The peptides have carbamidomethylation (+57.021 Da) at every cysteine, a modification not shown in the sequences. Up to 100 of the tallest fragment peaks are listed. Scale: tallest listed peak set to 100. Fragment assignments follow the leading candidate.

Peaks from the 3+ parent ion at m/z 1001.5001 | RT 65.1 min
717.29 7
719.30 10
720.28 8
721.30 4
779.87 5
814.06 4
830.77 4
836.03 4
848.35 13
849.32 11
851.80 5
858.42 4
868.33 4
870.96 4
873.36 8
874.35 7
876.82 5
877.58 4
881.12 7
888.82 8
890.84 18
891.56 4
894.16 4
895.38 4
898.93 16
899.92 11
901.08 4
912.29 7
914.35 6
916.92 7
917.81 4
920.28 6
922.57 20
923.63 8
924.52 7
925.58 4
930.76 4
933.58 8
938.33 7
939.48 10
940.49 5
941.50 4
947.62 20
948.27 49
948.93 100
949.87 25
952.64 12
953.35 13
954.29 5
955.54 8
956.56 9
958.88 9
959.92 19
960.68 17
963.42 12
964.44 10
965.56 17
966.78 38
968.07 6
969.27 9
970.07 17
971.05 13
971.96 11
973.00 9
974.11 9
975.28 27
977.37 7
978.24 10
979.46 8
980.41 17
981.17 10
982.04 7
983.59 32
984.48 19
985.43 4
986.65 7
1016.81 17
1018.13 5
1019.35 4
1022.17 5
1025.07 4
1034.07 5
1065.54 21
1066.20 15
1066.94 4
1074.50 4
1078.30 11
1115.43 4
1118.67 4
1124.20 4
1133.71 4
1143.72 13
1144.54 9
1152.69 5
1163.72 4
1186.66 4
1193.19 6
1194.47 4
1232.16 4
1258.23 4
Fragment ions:
719.30  y6
848.35  y7
947.62  y8
1065.54  y20^2
1143.72  y22^2
1078.30  b22^2
Leading candidate: AQAAYLVGVSDPNSQAGQQGLVEPTQFAR
Chance of being right: 40%
Not ruled out: another sequence or form [60%]
Precursor neutral mass: 3001.478 Da

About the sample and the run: Proteolysis was carried out with trypsin. How were the ions fragmented? By CID. Fragment tolerance: 0.5 m/z.